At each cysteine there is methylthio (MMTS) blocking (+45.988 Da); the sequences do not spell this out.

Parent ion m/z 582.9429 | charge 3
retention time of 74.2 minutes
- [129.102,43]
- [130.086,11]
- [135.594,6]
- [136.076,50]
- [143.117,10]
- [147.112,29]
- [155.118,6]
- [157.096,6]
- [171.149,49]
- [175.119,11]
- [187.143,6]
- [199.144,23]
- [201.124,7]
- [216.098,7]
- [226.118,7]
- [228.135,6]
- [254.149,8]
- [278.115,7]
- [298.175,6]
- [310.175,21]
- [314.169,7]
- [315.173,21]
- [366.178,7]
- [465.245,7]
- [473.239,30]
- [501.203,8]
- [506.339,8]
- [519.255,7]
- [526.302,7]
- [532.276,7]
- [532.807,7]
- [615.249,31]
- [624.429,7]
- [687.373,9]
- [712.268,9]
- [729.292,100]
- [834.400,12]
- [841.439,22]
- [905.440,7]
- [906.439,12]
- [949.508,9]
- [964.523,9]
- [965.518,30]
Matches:
1. NRDDNNLAM(ox)TIYYK - very high, 99%
PTMs: oxidation on M9; Elemental formula: C74H115N21O26S; Monoisotopic mass: 1745.8043 Da; Bond coverage: 9 of 13; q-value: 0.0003; Protein's organism: Saccharomyces cerevisiae; Observed mass: 1745.807 Da
Identified fragments: 129.10: y_1-H2O+; 130.09: y_1-NH3+; 136.08: Imm-Y; 147.11: y_1+; 228.14: internal NL; 310.18: y_2+; 473.24: y_3+; 501.20: b_4+; 615.25: b_5+; 687.37: y_5+; 712.27: b_6-NH3+; 729.29: b_6+; 834.40: y_6+; 841.44: y_7-CH4SO+; 905.44: y_7+

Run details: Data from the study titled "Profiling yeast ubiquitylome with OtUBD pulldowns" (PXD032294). The biological source of the sample is Saccharomyces cerevisiae. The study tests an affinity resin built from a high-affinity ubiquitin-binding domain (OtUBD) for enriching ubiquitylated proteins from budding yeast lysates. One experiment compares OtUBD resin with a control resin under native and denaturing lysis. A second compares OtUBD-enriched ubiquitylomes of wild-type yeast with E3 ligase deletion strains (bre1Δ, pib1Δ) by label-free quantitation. The digestion used trypsin. The instrument was Q Exactive.